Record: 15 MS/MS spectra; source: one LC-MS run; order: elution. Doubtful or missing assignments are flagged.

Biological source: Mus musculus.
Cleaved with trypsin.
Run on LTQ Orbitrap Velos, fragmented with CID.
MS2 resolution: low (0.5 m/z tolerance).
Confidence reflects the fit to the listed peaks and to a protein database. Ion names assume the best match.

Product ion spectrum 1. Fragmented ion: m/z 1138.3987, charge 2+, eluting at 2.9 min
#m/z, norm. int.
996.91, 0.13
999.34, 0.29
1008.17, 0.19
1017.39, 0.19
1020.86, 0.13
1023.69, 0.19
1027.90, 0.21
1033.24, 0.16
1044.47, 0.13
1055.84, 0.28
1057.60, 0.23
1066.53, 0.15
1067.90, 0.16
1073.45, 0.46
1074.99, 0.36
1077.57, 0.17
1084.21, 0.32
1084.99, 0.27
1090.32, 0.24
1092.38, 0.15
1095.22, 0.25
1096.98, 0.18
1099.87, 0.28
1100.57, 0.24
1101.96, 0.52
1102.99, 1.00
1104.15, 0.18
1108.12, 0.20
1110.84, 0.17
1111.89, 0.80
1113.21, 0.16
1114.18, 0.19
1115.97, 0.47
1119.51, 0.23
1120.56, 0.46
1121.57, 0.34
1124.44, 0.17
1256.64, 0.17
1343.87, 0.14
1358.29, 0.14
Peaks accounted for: no assignments
Sequences that fit: none found

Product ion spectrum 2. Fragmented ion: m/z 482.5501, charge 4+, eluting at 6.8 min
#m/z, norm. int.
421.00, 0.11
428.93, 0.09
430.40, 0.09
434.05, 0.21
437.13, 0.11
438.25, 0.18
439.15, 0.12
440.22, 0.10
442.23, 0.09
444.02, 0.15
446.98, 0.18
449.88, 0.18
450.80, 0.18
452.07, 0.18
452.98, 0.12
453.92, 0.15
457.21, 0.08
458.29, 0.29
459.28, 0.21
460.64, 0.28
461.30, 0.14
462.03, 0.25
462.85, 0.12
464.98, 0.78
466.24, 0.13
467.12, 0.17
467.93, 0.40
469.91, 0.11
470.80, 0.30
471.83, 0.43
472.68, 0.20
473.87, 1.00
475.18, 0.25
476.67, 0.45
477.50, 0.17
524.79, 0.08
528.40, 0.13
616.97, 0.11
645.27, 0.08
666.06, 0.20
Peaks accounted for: no assignments
Sequences that fit: no confident match

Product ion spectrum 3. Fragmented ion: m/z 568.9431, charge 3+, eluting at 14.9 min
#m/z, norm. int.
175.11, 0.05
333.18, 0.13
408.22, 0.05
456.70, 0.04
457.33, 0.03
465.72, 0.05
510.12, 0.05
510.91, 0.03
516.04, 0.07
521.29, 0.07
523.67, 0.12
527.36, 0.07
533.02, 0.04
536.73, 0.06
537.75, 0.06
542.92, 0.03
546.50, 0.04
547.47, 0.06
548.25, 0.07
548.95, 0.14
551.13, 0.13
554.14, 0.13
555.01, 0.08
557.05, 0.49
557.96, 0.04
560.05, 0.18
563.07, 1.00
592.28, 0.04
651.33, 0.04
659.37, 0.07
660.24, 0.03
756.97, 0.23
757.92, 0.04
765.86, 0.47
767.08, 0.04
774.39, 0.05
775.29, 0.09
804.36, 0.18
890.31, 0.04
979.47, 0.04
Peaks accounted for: no assignments
Sequences that fit: unidentified

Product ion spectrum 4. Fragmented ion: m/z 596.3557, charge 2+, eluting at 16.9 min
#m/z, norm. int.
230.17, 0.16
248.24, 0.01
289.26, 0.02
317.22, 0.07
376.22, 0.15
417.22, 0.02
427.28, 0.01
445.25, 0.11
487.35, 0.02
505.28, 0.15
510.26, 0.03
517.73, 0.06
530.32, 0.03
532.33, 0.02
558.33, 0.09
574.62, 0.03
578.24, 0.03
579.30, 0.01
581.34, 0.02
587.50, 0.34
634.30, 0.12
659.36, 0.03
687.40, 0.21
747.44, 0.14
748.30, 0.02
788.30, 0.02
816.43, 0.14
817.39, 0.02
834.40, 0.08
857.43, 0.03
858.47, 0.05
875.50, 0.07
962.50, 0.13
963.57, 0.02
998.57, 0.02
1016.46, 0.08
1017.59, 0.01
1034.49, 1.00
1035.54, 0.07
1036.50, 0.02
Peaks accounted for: no assignments
Sequences that fit: no peptide assigned

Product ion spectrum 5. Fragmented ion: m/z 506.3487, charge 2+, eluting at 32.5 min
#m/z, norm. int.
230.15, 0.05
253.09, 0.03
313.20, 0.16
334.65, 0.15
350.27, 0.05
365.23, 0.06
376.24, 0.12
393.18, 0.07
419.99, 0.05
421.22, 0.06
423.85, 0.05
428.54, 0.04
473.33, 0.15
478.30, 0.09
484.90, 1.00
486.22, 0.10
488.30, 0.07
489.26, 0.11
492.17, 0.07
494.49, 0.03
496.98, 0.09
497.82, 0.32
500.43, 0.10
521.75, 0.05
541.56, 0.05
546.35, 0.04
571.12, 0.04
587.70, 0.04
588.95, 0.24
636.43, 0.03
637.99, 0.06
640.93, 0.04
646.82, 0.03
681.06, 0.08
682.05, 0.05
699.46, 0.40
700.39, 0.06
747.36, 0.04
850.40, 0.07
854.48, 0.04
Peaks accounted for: no assignments
Sequences that fit: unknown

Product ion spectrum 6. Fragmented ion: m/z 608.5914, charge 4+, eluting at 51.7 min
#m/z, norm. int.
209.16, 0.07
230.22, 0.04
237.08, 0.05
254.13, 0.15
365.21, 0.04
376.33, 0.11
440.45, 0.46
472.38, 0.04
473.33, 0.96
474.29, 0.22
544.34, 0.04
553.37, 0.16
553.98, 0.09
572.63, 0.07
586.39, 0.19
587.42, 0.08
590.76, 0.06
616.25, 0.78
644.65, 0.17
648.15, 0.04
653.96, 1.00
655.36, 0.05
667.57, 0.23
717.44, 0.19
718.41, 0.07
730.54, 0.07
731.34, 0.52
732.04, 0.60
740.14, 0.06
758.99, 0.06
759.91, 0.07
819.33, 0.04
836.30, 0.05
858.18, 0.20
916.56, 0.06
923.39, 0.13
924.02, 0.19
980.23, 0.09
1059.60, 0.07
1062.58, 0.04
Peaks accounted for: no assignments
Sequences that fit: no peptide assigned

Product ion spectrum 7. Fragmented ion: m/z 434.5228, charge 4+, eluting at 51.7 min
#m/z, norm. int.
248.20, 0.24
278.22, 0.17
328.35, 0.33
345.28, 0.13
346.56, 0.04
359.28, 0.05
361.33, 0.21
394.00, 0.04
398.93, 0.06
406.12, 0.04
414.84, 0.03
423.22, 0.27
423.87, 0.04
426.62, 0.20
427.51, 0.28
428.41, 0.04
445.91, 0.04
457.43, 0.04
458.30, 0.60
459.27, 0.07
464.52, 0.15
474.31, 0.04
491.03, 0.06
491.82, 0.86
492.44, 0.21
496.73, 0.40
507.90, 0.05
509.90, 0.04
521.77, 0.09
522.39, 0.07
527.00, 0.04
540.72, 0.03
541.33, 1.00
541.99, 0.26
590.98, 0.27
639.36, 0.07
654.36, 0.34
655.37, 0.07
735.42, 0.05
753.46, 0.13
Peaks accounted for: no assignments
Sequences that fit: no reliable match

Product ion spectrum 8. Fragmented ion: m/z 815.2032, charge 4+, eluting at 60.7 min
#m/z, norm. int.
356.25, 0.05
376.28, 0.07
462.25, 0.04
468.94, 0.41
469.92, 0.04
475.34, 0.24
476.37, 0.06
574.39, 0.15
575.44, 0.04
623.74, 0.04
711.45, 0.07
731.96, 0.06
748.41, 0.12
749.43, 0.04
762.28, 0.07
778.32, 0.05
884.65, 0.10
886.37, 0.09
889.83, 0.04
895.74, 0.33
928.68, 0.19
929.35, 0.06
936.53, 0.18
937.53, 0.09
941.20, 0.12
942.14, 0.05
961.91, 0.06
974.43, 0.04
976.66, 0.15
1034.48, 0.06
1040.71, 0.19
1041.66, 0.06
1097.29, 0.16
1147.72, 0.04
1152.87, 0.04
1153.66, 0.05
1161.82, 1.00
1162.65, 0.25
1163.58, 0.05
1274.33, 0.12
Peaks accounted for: no assignments
Sequences that fit: unassigned

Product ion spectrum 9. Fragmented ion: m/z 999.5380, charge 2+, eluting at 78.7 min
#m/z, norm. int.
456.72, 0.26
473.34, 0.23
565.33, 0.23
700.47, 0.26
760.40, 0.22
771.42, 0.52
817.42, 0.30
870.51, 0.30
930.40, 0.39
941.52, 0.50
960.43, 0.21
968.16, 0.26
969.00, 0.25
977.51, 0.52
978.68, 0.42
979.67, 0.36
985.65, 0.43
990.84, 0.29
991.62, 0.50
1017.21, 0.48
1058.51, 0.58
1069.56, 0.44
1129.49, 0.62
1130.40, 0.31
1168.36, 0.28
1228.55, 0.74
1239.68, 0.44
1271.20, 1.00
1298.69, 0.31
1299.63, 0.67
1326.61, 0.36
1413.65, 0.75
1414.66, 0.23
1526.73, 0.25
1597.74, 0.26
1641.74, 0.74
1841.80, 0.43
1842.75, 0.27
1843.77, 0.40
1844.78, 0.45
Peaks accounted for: 1526.73 -> y16 | 1597.74 -> y17 | 1129.49 -> b10 | 565.33 -> b10++ | 990.84 -> parent-H2O++ | 1130.40 -> b10 isotope
Sequences that fit:
1) [+229.1629]-GGGAQSQRGTPGAGGAGRAR (confidence 60%)

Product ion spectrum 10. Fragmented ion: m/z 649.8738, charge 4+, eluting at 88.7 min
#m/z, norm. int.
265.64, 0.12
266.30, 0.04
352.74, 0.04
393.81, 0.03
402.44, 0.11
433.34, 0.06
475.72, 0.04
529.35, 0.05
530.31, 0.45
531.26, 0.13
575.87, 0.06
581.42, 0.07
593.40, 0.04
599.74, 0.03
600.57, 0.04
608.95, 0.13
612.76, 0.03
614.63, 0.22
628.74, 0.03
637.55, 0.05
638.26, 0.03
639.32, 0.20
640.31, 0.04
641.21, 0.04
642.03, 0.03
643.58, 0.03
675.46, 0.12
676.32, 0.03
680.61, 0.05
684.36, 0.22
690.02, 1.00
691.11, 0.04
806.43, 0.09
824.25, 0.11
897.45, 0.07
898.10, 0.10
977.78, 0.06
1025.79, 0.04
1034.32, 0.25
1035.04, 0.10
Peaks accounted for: 530.31 -> y3 | 643.58 -> y4 | 593.40 -> y9++ | 806.43 -> y13++ | 1035.04 -> y17++ | 690.02 -> y17+++ | 529.35 -> b3 | 977.78 -> b16++ | 1034.32 -> b17++ | 265.64 -> y3++ or b3++ | 531.26 -> y3 isotope
Sequences that fit:
1) [+229.1629]-ELGTLLETHTSSNEVLIGPK[+229.1629] (confidence 65%)

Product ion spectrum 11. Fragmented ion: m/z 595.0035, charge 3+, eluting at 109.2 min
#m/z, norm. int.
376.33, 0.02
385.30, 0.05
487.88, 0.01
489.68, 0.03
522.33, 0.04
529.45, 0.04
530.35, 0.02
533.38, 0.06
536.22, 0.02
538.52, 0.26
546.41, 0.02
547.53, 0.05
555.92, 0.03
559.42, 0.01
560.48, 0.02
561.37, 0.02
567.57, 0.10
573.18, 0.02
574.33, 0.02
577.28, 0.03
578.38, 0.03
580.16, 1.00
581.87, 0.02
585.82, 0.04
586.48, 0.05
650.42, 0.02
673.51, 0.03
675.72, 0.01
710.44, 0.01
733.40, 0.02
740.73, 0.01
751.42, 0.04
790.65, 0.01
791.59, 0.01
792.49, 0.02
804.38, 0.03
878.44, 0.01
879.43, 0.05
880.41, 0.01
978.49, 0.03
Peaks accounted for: 751.42 -> y4 | 733.40 -> b5 | 804.38 -> b6
Sequences that fit:
1) [+229.1629]-TGTMLAC[+125.0477]YLVK[+229.1629] (confidence 50%)

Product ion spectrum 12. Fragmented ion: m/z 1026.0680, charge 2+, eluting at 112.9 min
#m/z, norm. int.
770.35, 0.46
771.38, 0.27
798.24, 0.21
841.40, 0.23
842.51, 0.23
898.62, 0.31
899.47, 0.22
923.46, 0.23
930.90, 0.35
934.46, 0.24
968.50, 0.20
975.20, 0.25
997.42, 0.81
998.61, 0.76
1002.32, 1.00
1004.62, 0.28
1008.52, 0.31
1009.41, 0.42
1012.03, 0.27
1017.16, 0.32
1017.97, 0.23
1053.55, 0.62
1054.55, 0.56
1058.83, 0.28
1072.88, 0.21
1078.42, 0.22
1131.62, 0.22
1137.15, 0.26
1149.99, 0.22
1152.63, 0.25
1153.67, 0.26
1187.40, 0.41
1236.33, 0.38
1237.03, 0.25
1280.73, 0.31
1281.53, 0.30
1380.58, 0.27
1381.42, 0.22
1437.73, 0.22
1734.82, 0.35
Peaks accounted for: no assignments
Sequences that fit: no confident match

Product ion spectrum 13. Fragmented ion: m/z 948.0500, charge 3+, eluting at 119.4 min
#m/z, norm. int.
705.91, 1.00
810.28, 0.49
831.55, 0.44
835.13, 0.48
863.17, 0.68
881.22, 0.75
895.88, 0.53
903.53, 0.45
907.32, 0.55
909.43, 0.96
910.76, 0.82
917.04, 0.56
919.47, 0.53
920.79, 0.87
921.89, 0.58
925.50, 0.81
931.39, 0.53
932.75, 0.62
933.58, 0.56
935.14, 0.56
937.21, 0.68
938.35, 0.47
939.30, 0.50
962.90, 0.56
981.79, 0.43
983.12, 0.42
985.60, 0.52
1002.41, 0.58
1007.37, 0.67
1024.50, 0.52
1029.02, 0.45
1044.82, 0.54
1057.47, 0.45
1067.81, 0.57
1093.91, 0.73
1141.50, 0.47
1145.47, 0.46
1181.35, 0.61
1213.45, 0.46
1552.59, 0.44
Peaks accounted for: no assignments
Sequences that fit: none found

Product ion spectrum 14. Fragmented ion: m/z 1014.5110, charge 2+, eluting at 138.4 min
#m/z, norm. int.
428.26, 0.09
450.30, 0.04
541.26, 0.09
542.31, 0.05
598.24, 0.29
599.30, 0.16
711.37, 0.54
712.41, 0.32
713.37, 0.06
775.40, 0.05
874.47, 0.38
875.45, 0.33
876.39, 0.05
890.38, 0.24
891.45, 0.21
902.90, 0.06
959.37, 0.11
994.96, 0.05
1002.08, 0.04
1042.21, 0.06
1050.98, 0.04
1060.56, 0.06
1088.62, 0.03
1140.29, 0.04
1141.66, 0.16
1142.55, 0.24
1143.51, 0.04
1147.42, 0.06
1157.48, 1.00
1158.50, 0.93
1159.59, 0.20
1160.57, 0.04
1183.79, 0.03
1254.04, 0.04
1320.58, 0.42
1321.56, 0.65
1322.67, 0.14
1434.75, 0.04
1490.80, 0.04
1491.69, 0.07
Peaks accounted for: no assignments
Sequences that fit: none found

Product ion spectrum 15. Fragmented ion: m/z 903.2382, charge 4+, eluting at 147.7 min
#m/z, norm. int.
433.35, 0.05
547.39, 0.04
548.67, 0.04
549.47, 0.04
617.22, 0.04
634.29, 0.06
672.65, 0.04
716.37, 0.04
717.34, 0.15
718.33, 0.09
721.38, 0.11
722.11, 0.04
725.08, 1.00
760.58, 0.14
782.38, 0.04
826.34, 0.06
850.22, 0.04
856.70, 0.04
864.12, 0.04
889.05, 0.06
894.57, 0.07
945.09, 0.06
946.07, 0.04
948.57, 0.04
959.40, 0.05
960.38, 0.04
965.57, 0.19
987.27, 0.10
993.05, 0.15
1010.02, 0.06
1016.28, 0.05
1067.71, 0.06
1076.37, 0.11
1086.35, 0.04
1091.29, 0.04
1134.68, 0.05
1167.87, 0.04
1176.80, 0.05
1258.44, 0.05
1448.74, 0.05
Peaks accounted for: 433.35 -> y2 | 547.39 -> y3 | 634.29 -> y4 | 1076.37 -> y17++ | 717.34 -> b5 | 617.22 -> y4-NH3 | 718.33 -> b5 isotope
Sequences that fit:
1) [+229.1629]-VGEMAPPNAYTVTDLVEYSIIIEQLSNGK[+229.1629] (confidence 90%)
Molecular formula: C156[13C]8H263N35[15N]2O51S
Species: Mus musculus